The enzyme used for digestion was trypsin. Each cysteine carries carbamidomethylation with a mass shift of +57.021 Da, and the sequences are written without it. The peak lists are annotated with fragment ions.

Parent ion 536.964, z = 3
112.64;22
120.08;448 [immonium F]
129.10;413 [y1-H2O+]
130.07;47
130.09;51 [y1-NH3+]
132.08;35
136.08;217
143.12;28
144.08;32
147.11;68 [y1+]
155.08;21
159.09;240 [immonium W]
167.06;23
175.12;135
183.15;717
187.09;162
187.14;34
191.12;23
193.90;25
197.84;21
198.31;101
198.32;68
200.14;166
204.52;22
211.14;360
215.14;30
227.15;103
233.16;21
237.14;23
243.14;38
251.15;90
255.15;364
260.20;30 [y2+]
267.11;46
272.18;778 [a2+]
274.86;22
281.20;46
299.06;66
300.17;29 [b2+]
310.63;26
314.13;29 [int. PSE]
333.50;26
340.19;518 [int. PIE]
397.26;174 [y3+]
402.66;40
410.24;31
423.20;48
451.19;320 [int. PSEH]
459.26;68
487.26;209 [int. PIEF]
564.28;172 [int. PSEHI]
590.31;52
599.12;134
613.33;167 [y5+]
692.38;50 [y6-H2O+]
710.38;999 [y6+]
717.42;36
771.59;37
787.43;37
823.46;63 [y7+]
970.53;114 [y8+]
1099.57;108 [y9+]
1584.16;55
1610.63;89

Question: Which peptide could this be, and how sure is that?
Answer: WIPIEFLPSEHIK (99%)

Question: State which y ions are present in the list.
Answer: y1, y2, y3, y5, y6, y7, y8 and y9.

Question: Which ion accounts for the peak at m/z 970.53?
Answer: The peak at m/z 970.53 belongs to y8+, i.e. the last 8 residues (FLPSEHIK), charge 1+.

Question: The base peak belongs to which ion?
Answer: m/z: 710.38 | Ion: y6+ | Description: the last 6 residues (PSEHIK), charge 1+